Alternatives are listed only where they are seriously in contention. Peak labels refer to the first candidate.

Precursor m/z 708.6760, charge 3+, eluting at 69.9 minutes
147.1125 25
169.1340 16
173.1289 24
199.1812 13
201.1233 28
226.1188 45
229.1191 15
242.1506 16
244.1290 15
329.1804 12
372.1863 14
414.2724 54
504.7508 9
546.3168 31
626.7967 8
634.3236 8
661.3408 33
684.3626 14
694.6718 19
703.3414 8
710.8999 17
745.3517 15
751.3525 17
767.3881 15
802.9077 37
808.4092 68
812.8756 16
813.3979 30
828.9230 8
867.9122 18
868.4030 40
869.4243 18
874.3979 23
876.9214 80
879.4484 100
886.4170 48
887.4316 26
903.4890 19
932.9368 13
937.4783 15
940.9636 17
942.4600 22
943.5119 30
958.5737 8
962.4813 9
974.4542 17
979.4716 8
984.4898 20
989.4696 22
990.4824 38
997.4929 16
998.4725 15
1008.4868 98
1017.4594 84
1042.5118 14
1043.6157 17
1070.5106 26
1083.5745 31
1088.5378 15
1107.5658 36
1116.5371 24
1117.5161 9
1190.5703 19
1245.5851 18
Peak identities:
y1: 147.1125
y4: 546.3168
y5: 661.3408
y6: 808.4092
y7: 879.4484
y8: 1008.4868
y8++: 504.7508
y9: 1107.5658
y14++: 876.9214
y15++: 940.9636
y16++: 997.4929
b2: 244.1290
b3: 372.1863
b7: 886.4170
b8: 1017.4594
b9: 1116.5371
b10: 1245.5851
b14++: 867.9122
b16++: 989.4696
y8-H2O: 990.4824
b2-H2O: 226.1188
b7-H2O: 868.4030
a9: 1088.5378
internal VE-CO: 201.1233
internal VE: 229.1191
internal LQ: 242.1506
internal PRC(cam)TMV: 745.3517
Best hit: (carb)-SLQPRC(cam)TMVEAFDRWGK, 0.99
Share of listed intensity explained: 59%
Cleavages seen: 12 of 16

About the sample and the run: organism=Homo sapiens. Experimental condition: strain: U2OS; treatment: hydroxyurea; time: 24 h; extract: His10-SUMO-2 conjugate purification (denaturing). Digestion: trypsin. Precursors were fragmented using HCD.